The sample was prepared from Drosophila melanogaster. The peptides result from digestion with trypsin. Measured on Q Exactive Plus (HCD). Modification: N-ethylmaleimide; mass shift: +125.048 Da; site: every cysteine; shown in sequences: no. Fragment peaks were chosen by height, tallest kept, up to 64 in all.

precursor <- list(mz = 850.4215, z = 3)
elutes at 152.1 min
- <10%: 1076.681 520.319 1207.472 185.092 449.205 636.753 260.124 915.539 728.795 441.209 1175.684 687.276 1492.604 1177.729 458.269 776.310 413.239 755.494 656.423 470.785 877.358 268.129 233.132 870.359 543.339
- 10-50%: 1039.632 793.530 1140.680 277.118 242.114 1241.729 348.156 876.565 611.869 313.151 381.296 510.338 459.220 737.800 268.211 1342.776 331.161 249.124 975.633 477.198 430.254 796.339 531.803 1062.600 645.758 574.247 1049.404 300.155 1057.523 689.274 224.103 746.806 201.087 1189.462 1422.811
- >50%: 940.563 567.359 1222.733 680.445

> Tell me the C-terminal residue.
It is lysine (K).

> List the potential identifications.
1) ASTAQDDSTGDGTTTTVM[Oxidation]LIGELLK[Label:13C(6)15N(2)] (confident, 99%)

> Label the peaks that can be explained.
242.114 b3-H2O; 260.124 b3; 268.211 y2; 300.155 internal IGE; 313.151 b4-H2O; 331.161 b4; 348.156 internal TVM[Oxidation]; 381.296 y3; 413.239 internal LIGE; 441.209 b5-H2O; 449.205 internal TTVM[Oxidation]; 459.220 b5; 470.785 y8²⁺; 510.338 y4; 520.319 y9²⁺; 567.359 y5; 574.247 b6; 680.445 y6; 689.274 b7; 776.310 b8; 793.530 y7; 876.565 y8-CH4SO; 877.358 b9; 940.563 y8; 975.633 y9-CH4SO; 1039.632 y9; 1049.404 b11; 1076.681 y10-CH4SO; 1140.680 y10; 1177.729 y11-CH4SO; 1189.462 b13-H2O; 1207.472 b13; 1241.729 y11; 1342.776 y12; 1492.604 b16-H2O

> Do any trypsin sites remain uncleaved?
Missed sites: 0.